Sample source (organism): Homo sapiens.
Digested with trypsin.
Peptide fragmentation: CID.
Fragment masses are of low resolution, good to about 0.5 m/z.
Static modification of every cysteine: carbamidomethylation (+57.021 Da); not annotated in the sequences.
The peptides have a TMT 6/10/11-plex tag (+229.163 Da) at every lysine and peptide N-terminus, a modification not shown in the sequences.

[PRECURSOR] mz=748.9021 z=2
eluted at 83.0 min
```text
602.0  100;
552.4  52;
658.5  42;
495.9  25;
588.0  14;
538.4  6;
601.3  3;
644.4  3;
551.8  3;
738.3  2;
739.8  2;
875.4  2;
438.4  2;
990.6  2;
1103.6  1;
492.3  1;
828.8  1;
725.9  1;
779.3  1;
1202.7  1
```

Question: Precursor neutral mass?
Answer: Result 1495.790 Da; calc: (m/z − 1.00728) × 2.

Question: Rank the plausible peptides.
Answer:
1. FDFVHDLVLY (almost certain)

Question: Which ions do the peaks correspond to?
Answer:
492.3,b2
738.3,b4
875.4,b5
990.6,b6
495.9,b6++
1103.6,b7
552.4,b7++
1202.7,b8
602.0,b8++
658.5,b9++
551.8,y9-H2O++

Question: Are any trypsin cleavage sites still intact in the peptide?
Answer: There are none.